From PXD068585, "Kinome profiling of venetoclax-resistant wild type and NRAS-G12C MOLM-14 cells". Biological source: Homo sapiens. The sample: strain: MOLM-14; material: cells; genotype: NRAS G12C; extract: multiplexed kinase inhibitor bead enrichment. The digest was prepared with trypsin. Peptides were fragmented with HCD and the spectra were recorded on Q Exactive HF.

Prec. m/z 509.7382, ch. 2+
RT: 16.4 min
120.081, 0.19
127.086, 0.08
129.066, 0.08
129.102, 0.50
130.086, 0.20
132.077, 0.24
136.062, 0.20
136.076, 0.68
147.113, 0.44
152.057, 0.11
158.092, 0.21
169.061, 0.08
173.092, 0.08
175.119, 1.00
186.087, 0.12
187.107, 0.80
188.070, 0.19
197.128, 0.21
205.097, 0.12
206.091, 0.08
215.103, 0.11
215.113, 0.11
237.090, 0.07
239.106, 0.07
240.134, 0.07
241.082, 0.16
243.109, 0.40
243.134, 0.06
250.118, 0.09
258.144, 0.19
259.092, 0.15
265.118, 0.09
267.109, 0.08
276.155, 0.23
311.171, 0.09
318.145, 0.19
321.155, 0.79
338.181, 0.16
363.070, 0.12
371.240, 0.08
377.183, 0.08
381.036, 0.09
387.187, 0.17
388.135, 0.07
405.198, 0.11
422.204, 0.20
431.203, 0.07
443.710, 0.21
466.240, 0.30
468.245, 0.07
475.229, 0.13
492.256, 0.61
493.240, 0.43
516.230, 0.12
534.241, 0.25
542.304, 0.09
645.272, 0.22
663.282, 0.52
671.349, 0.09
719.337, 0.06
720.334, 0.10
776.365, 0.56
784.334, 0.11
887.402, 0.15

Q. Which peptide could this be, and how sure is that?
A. GGQLEEEEK (near certain)

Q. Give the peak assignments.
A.
129.102: y(1)-H2O
130.086: y(1)-NH3
147.113: y(1)
215.113: a(3)
243.109: b(3)
258.144: y(2)-H2O
276.155: y(2)
338.181: b(4)-H2O
387.187: y(3)-H2O
388.135: int EEE
405.198: y(3)
443.710: y(7)-H2O++
516.230: y(4)-H2O
534.241: y(4)
645.272: y(5)-H2O
663.282: y(5)
776.365: y(6)
887.402: y(7)-NH3

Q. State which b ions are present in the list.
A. b3.

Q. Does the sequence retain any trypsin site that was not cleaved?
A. It has none.